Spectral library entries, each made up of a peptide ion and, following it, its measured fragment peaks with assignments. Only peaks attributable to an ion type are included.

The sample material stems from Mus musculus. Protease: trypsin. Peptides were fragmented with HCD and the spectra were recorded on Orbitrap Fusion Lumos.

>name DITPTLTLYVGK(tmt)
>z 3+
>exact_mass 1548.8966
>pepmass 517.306
          m/z интенсивность     отнесение
-----------------------------------------
      136.076           323         imm Y
      171.113            52 internal TP-CO
      181.097            88 internal TP-H2O
      187.144            54 internal IT-CO
      197.129            17 internal IT-H2O
      199.108            99   internal TP
      201.123           561            a2
      215.139            45   internal IT
      229.118           110            b2
      230.170            89       tag ion
      282.145            51 internal TPT-H2O
      294.181            77 internal ITP-H2O
      298.176            34 internal TLT-H2O
      300.156            23  internal TPT
      312.155            12        b3-H2O
      312.192            34  internal ITP
      316.187            11  internal TLT
      330.166            46            b3
      376.276           126            y1
      378.202            14  internal TLY
      413.240            70 internal ITPT
      433.297           999            y2
      510.256            16        b5-H2O
      526.324            19 internal PTLTL
      528.267            16            b5
      532.366           432            y3
      623.340            27        b6-H2O
      641.350            18            b6
      695.429           265            y4
      724.387            36        b7-H2O
      742.398            21            b7
      808.513            87            y5
      837.471            15        b8-H2O
      909.560            79            y6
     1022.643            20            y7
Estimated probability: 0.99

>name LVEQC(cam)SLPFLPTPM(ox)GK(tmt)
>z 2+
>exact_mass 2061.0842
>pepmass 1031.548
          m/z интенсивность     отнесение
-----------------------------------------
      133.043            63    imm C(cam)
      185.165           135            a2
      213.160           138            b2
      230.170           304       tag ion
      342.202            56            b3
      343.143           129 internal C(cam)SL-H2O
      358.213           136  internal LPF
      361.154            80 internal C(cam)SL
      376.276           227            y1
      400.129            64 internal EQC(cam)-H2O
      418.139            43 internal EQC(cam)
      433.297           188            y2
      470.261            48            b4
      516.334            53      y3-CH4SO
      613.387           928      y4-CH4SO
      677.385           363            y4
      714.435           101      y5-CH4SO
      778.434            43            y5
      811.487           999      y6-CH4SO
      875.486           388            y6
      924.572           155      y7-CH4SO
      988.571            51            y7
     1071.641            52      y8-CH4SO
     1168.692           404      y9-CH4SO
     1169.696           465 y9-CH4SO isotope
     1232.691           108            y9
     1233.694           162    y9 isotope
Estimated probability: 0.98

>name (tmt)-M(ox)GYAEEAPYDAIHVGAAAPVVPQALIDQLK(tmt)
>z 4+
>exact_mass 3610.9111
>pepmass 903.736
          m/z интенсивность     отнесение
-----------------------------------------
      198.124           102 internal PQ-CO
      226.119           721   internal PQ
      230.170           260       tag ion
      297.156           811  internal PQA
      376.151           205  internal PYD
      376.276           857            y1
      410.240           281 internal PQAL
      447.188           130 internal APYD
      489.360           444            y2
      597.290           124            b3
      600.392           250        y3-NH3
      617.419           537            y3
      627.886           104          y9^2
      732.446           999            y4
      845.530           598            y5
      847.391           301         b13^2
      847.892           418 b13^2 isotope
      862.415           146      b6-CH4SO
      896.924           269         b14^2
      925.436           241         b15^2
      926.420           209            b6
      933.452           280      b7-CH4SO
      958.614           287            y6
      960.954           291         b16^2
      961.455           444 b16^2 isotope
      996.474           281         b17^2
      996.974           555 b17^2 isotope
      997.460           555            b7
     1029.651           339            y7
     1031.991           449         b18^2
     1032.492           926 b18^2 isotope
     1130.052           109         b20^2
     1179.586           102         b21^2
     1180.086           231 b21^2 isotope
     1254.762           300            y9
     1308.594           121     b10-CH4SO
     1372.594           136           b10
     1379.633           137     b11-CH4SO
     1443.627           158           b11
     1492.715           220     b12-CH4SO
     1493.718           245 b12-CH4SO isotope
     1556.714           294           b12
     1557.716           358   b12 isotope
Estimated probability: 0.99

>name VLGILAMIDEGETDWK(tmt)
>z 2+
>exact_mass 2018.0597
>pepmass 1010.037
          m/z интенсивность     отнесение
-----------------------------------------
      143.118            90 internal LG-CO
      171.113            52   internal LG
      185.128            60   internal LA
      185.165           195            a2
      213.160           222            b2
      227.175            33   internal IL
      230.170           243       tag ion
      270.181           421            b3
      284.197           297  internal LGI
      298.213            37  internal ILA
      316.169            65  internal LAM
      355.234           191 internal GILA
      355.271           180            a4
      376.276           365            y1
      383.266           105            b4
      397.281            59 internal LGIL
      539.392            30            a6
      562.355           999            y2
      567.386            54            b6
      677.382           174            y3
      778.430           282            y4
      907.472            82            y5
      946.483            29        y6-H2O
      964.493           372            y6
     1075.526            99        y7-H2O
     1093.535           266            y7
     1190.551            47        y8-H2O
     1208.562           517            y8
     1321.646           317            y9
     1434.676            39       y10-H2O
     1452.687           254           y10
     1505.715            31       y11-H2O
     1523.724           236           y11
     1636.808           108           y12
Estimated probability: 0.99